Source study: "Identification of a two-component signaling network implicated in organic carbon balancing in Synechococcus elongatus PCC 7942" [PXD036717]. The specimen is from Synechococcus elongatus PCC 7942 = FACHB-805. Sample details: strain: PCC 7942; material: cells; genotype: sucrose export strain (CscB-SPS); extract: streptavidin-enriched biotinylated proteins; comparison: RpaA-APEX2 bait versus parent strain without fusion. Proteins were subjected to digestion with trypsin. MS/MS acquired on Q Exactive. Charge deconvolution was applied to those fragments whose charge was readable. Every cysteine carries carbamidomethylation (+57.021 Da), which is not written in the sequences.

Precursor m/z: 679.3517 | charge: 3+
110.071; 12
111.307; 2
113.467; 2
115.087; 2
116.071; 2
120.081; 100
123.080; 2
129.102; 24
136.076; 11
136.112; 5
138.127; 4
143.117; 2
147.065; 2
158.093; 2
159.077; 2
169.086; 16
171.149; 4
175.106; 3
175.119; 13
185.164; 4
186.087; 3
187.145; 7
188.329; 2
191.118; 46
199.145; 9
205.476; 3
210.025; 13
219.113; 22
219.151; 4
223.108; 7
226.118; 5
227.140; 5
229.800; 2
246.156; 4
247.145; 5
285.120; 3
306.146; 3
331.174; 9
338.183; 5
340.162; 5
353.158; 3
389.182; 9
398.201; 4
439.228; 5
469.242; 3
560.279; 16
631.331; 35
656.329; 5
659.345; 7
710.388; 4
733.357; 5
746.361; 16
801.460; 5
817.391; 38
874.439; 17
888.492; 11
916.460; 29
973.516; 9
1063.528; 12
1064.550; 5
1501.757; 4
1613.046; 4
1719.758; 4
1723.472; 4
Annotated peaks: 175.119 [y1+], 338.183 [y2+], 631.331 [y5+], 746.361 [y6+], 817.391 [y7+], 916.460 [y8+], 1063.528 [y9+], 1501.757 [y13+], 219.113 [b2+], 306.146 [b3+], 874.439 [b8+], 973.516 [b9+], 158.093 [y1-NH3+], 389.182 [b4-H2O+], 191.118 [a2+], 219.151 [VF-CO internal], 226.118 [PQ internal], 247.145 [VF internal], 340.162 [PQN internal], 439.228 [PQNV internal], 110.071 [imm(H)], 120.081 [imm(F)], 136.076 [imm(Y)]
Rank 1: AFSTKPQNVFVADGVHYR
Est. probability: 99%
Could also be: n/a
Elemental formula: C93H138N26O26
Monoisotopic mass: 2035.0276 Da
Precursor error: +2.8 ppm
Matched intensity: 64%
Bonds covered: 11 of 17
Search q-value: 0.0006
Protein's organism: Synechococcus elongatus
Order not shown by the fragments: A1-F2, T4-K5, P6-N8, G14-H16